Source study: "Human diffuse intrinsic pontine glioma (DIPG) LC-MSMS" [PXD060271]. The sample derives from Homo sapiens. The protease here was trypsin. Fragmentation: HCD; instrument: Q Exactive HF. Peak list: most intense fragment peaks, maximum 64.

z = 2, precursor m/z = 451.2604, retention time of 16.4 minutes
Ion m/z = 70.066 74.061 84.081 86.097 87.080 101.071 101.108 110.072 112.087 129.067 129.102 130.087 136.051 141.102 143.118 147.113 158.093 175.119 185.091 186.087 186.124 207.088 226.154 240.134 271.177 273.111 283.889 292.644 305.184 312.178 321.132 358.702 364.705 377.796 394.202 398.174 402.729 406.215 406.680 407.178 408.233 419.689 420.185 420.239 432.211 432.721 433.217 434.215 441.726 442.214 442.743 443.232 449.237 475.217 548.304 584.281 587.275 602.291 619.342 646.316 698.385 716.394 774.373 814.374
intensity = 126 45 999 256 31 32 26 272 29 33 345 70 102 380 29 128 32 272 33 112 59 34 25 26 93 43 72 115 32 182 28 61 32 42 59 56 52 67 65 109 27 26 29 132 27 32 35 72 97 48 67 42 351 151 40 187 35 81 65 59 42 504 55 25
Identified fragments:
m/z 147.113: y1 +K
m/z 305.184: y3 +GT
m/z 548.304: y6 +TAA
m/z 619.342: y7 +A
m/z 716.394: y8 +P
m/z 358.702: y8^2
m/z 186.124: b1 +[+57.0215]-K
m/z 129.102: y1-H2O
m/z 130.087: y1-NH3
m/z 698.385: y8-H2O
m/z 442.743: precursor-NH3^2
m/z 70.066: immonium P
m/z 74.061: immonium T
m/z 84.081: immonium K-NH3
m/z 101.108: immonium K
Candidate peptides:
1. [+57.0215]-KPATAAGTK, 60%
2. K[+57.0215]PATAAGTK, 30%
The peaks do not settle the modification site.
Protein match: Histone H1.3 (H1-3, P16402)
Position in protein: 161-169
Measured neutral mass: 900.506 Da